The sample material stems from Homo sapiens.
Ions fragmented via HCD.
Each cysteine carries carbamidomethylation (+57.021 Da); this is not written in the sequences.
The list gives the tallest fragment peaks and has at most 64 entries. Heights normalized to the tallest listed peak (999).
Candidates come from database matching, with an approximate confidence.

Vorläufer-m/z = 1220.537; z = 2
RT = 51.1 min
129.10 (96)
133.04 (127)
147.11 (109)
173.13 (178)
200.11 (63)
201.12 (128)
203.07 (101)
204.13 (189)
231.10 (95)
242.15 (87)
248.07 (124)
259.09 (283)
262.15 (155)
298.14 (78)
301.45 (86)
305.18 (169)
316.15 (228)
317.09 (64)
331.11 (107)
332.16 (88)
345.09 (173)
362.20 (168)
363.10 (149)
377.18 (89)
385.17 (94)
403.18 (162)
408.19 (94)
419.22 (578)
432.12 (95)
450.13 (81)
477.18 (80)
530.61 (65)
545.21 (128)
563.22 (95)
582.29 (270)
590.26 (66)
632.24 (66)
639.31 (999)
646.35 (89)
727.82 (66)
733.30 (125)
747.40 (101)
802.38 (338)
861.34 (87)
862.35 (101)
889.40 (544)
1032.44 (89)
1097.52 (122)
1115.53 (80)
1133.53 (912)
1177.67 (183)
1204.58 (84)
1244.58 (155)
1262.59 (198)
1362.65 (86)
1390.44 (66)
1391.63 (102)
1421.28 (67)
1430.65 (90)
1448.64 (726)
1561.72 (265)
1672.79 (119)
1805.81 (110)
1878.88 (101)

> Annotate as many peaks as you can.
639.31 y7, 1133.53 y11, 1448.64 y14, 419.22 y5, 889.40 y9, 802.38 y8, 259.09 EE internal, 582.29 y6, 1561.72 y15, 316.15 b3, 204.13 y2, 173.13 a2, 345.09 DSC-H2O internal, 305.18 y3, 362.20 y4, 403.18 b4, 363.10 DSC internal, 545.21 b5-H2O, 201.12 b2, 133.04 imm. C(cam), 248.07 SC internal, 147.11 y1, 203.07 DS internal, 129.10 y1-H2O, 231.10 EE-CO internal, 563.22 b5, 385.17 b4-H2O, 1032.44 b10-NH3, 332.16 PFS internal, 861.34 b8-H2O, 242.15 QL internal, 450.13 DSCS internal, 1115.53 y11-H2O, 477.18 CSTQ internal, 298.14 b3-H2O, 632.24 b6-H2O

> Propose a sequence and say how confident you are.
SLDSCSTQLGEEPFSYGYGGTGK [almost certain, 99%]

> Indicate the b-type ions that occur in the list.
b2, b3, b4 and b5.

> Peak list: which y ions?
y1, y2, y3, y4, y5, y6, y7, y8, y9, y11, y14 and y15.

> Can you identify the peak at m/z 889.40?
At m/z 889.40: y9, corresponding to the last 9 residues (SYGYGGTGK), charge 1+.